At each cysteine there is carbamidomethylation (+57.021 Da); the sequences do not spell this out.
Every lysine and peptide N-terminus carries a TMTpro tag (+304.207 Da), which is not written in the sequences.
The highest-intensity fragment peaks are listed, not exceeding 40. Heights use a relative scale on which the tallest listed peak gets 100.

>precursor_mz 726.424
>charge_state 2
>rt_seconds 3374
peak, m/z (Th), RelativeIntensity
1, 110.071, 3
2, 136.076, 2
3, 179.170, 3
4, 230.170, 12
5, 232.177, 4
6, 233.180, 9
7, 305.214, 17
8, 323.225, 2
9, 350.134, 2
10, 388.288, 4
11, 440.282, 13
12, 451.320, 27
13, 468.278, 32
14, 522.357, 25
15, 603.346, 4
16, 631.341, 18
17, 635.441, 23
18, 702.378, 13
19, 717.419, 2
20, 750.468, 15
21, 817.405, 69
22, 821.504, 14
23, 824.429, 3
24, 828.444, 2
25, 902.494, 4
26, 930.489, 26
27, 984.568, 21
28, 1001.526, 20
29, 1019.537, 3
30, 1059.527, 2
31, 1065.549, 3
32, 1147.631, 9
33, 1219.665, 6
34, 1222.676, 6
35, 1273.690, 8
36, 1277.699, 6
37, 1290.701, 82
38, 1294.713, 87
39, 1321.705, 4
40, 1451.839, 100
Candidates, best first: {"YYADIAK": 0.99}
Modifications: only the fixed ones | Molecular formula: C56[13C]14H108N10[15N]4O18 | Calculated monoisotopic mass: 1450.8317 Da | Cleavages seen: 6 of 6 | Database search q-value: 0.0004
Explained peaks: immonium Y = 136.076; tag ion = 305.214; internal YAD = 350.134; a1 = 440.282; y1 = 451.320; b1 = 468.278; y2 = 522.357; a2 = 603.346; b2 = 631.341; y3 = 635.441; b3 = 702.378; prec-18^2 = 717.419; y4 = 750.468; b4 = 817.405; y5 = 821.504; a5 = 902.494; b5 = 930.489; y6 = 984.568; b6 = 1001.526; prec = 1451.839

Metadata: Organism(s): Rattus norvegicus. Enzyme used for proteolysis: trypsin. The experiment used Q Exactive HF as its mass spectrometer.